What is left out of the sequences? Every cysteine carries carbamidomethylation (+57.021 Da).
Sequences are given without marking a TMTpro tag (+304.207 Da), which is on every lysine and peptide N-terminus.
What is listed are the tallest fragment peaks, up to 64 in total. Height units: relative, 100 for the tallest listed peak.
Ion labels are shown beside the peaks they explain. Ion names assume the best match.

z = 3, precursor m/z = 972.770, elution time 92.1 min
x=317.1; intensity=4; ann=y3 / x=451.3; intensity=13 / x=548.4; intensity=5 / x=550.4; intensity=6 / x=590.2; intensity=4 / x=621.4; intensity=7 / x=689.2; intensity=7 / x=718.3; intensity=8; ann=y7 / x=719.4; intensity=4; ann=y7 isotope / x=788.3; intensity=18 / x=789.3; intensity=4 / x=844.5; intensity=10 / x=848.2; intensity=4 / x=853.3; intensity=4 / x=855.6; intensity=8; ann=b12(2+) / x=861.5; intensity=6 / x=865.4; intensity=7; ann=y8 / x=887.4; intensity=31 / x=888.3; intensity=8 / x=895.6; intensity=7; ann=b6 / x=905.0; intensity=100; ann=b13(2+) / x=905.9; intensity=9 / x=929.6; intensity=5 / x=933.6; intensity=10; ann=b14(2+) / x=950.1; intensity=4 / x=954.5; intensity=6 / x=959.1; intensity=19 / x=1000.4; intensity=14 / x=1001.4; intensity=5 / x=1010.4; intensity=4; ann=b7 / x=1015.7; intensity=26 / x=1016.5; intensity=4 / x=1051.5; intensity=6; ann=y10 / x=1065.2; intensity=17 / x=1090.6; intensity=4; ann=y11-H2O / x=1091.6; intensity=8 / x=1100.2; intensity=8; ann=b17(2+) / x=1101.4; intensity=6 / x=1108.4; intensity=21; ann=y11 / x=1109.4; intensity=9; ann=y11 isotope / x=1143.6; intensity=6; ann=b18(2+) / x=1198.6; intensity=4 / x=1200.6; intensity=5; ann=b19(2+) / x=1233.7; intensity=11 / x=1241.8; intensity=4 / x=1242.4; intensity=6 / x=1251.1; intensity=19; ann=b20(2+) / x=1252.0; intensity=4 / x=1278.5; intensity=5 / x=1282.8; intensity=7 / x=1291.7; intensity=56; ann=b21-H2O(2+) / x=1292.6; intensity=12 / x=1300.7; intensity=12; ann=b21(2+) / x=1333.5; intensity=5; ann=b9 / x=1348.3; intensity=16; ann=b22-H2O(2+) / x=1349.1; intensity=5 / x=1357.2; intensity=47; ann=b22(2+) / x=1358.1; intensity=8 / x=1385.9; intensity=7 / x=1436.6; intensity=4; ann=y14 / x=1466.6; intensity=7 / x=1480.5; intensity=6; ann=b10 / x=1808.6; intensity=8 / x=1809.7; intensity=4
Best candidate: ASPDGYDCYFDNVGGEFSNTVIGQ, highly likely, 90%
Mods: only the fixed ones
Calculated mass: 2915.2881 Da
Explained intensity: 52%
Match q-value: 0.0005
Protein: Prostaglandin reductase 1 (PTGR1, Q14914)
Precursor neutral mass: 2915.288 Da

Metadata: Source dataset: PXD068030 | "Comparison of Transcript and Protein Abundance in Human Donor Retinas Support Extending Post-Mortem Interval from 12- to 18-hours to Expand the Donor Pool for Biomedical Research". The sample originates from Homo sapiens. Recorded for this sample: material: retina (macular punch inferior to fovea); mixed in multiplex: post-mortem interval 12 h and 18 h, 7 donors; fraction: high pH fraction 21% acetonitrile. The digest was prepared with trypsin. Instrument and fragmentation method: Orbitrap Eclipse, CID. Fragments were measured at unit resolution, so match them within 0.5 m/z.